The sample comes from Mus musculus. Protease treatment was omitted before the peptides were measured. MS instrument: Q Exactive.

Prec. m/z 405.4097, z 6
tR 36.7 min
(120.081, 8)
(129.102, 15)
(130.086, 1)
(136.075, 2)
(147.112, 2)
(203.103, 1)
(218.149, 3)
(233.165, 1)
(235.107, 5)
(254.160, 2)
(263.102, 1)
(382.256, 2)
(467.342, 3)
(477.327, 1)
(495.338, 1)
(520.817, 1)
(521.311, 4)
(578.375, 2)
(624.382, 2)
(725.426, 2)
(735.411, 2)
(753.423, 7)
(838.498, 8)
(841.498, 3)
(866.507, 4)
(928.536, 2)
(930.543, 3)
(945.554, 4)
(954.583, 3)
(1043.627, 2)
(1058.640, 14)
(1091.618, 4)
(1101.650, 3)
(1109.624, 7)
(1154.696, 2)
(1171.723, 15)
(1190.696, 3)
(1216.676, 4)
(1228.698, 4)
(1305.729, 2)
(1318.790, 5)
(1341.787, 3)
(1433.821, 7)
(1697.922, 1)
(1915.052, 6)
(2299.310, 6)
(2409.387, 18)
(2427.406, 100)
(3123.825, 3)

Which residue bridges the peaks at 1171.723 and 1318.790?
Taking the difference yields 147.067, in agreement with phenylalanine (F), residue mass 147.068.

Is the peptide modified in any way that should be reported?
None.

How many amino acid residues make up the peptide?
20 residues in total.

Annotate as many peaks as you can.
120.081 imm(F); 129.102 y1-H2O; 130.086 y1-NH3; 147.112 y1; 218.149 y2; 254.160 b2; 382.256 b3; 467.342 a4; 477.327 b4-H2O; 495.338 b4; 520.817 y9-H2O(2+); 521.311 y13(3+); 624.382 b5; 725.426 y18(3+); 735.411 b6-H2O; 753.423 b6; 866.507 b7; 928.536 y8-NH3; 945.554 y8; 1058.640 y9; 1091.618 b9-H2O; 1109.624 b9; 1154.696 y10-NH3; 1171.723 y10; 1318.790 y11; 1433.821 y12; 2427.406 parent

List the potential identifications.
PRKIEEIKDFLLTARRKDAK, 0.99